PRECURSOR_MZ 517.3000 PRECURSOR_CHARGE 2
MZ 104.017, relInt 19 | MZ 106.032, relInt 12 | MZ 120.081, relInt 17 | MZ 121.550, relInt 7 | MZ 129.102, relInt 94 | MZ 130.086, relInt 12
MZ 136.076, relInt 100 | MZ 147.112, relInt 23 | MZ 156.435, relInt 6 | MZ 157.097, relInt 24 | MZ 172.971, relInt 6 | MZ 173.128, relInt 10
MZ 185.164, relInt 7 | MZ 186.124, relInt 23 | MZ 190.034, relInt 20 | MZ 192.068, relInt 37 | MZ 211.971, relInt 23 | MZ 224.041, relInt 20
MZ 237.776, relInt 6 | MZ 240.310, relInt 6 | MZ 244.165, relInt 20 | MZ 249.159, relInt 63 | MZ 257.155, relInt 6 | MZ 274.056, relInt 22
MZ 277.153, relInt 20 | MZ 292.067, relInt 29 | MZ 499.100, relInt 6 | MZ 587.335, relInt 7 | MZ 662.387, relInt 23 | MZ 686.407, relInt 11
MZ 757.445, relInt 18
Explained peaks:
ion	m/z
y1	147.112
y2	244.165
y5	587.335
y6	686.407
y7	757.445
b2	277.153
y1-H2O	129.102
y1-NH3	130.086
a2	249.159
imm. Y	136.076
Proposed sequence: YLAVE(me)LSPK - 0.85
Theoretical neutral mass: 1032.5855 Da
Precursor error: -0.1 ppm
Bond coverage: 5 of 8
Source protein: Enoyl-[acyl-carrier-protein] reductase [NADPH] FabL (fabL, P71079)
Location: 167-175
Taxon: Bacillus subtilis

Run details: organism=Bacillus subtilis subsp. subtilis str. 168. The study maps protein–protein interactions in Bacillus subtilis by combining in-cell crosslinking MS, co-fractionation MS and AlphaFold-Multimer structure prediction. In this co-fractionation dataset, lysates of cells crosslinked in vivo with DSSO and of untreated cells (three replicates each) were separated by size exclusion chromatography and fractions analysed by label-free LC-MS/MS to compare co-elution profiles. Protease: trypsin. MS used: Q Exactive.